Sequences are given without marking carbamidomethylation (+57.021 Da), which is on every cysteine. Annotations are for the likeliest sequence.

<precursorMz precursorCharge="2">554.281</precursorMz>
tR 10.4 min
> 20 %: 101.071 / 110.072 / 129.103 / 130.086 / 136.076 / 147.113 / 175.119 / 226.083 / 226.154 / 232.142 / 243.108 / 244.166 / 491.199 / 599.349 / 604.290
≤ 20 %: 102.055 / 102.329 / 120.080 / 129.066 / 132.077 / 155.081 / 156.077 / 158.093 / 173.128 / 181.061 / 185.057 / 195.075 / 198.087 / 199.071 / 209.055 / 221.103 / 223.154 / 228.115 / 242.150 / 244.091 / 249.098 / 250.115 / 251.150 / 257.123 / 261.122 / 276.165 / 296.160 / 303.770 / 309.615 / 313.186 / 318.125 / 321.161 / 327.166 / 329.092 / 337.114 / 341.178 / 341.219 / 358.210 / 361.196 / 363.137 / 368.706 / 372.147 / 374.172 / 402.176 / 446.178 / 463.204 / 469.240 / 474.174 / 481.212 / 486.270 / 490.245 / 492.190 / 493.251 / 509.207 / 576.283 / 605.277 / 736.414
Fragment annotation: [(147.113, "y1 +K"), (244.166, "y2 +P"), (358.210, "y3 +N"), (486.270, "y4 +Q"), (599.349, "y5 +I"), (736.414, "y6 +H"), (368.706, "y6++"), (244.091, "b2 +EN"), (372.147, "b3 +Q"), (509.207, "b4 +H"), (129.103, "y1-H2O"), (130.086, "y1-NH3"), (226.154, "y2-H2O"), (341.178, "y3-NH3"), (469.240, "y4-NH3"), (226.083, "b2-H2O"), (491.199, "b4-H2O"), (492.190, "b4-NH3"), (604.290, "b5-H2O"), (605.277, "b5-NH3"), (102.055, "a1"), (481.212, "a4"), (223.154, "int HI-CO"), (242.150, "int IQ"), (243.108, "int NQ"), (251.150, "int HI"), (493.251, "int NQHI"), (101.071, "Q immonium"), (110.072, "H immonium")]
Plausible peptides:
- ENQHIQNPK (confident, 99%)
Modifications: none; Molecular formula: C46H74N16O16; Theoretical neutral mass: 1106.5469 Da; Cleavages seen: 7 of 8; Species: Drosophila melanogaster; Order taken from the database: E1-N2

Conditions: Sample species: Drosophila melanogaster. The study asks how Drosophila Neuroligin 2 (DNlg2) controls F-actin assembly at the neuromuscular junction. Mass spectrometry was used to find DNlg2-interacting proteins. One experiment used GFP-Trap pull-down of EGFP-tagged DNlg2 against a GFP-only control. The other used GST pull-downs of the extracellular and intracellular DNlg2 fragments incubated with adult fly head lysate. Experimental condition: extract: affinity pull-down. Proteins were digested with trypsin. Fragmentation was carried out by HCD, with Q Exactive as the instrument.